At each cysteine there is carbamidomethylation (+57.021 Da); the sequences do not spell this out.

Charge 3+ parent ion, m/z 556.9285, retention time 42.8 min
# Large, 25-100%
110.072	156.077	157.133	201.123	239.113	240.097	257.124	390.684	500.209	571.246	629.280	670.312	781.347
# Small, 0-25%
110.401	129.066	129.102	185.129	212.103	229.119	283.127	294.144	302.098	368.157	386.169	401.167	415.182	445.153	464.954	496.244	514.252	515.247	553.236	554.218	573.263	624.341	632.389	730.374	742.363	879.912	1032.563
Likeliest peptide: LADDVDLEQVANETH
Estimated confidence: high, 99%
Mods: none
Theoretical neutral mass: 1667.7639 Da
Precursor mass error: -0.1 ppm
Observed mass: 1667.764 Da
Order taken from the database: L1-A2, E8-Q9
Assigned peaks: 156.077 y1; 257.124 y2; 129.066 y2 2+; 386.169 y3; 500.209 y4; 571.246 y5; 670.312 y6; 185.129 b2; 415.182 b4; 514.252 b5; 629.280 b6; 742.363 b7; 239.113 y2-H2O; 368.157 y3-H2O; 553.236 y5-H2O; 554.218 y5-NH3; 781.347 y7-NH3; 390.684 y7-H2O 2+; 496.244 b5-H2O; 157.133 a2; 201.123 int(DL-CO); 229.119 int(DL); 302.098 int(ADD); 401.167 int(ADDV); 445.153 int(DDVD); 110.072 imm H

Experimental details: The biological material was derived from Homo sapiens. Note that fragmentation was by HCD.